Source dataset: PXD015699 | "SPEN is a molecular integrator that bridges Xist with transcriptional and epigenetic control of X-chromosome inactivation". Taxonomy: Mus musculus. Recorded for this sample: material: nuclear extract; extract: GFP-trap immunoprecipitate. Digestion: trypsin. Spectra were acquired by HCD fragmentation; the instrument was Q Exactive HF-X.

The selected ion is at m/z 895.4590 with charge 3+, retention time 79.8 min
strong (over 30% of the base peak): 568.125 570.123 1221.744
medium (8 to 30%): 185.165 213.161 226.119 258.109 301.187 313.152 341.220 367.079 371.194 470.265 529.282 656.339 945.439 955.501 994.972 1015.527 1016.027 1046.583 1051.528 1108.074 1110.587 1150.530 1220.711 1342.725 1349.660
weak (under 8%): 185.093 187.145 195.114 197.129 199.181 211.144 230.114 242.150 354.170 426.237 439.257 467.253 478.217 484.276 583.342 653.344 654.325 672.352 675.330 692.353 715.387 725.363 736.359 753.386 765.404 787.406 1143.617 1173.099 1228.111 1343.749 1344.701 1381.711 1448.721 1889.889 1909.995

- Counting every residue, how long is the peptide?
  23 residues.

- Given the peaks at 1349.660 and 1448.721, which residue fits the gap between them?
  Measured gap 99.061 versus residue mass 99.068: a match to valine (V).

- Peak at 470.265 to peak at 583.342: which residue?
  For a gap of 113.077, the match is leucine or isoleucine (L/I), with residue mass 113.084.

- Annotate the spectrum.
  {"478.217": "y(4)", "692.353": "y(6) +LT", "1150.530": "y(10)", "1349.660": "y(12) +KA", "675.330": "y(12)(2+)", "1448.721": "y(13) +V", "1889.889": "y(16) +DYY", "945.439": "y(16)(2+)", "994.972": "y(17)(2+) +V", "1051.528": "y(18)(2+) +L", "1108.074": "y(19)(2+) +L", "213.161": "b(2) +VI", "341.220": "b(3) +Q", "470.265": "b(4) +E", "583.342": "b(5) +L", "1228.111": "y(21)-NH3(2+)", "185.165": "a(2)", "371.194": "internal IQE", "484.276": "internal IQEL"}

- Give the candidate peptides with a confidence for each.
  VIQELLVDYYVKAQDTNLTSEDK
Reliability: 0.99
Further peaks fit a co-eluting peptide: TQQLNAPIPAPLPSQLPAPSSQPAQPALHVPMPGK/4 at m/z 895.48, with b(2) 230.114, y(3) 301.187, y(5) 529.282, b(6) 656.339, y(10) 1046.583, y(19) 1909.995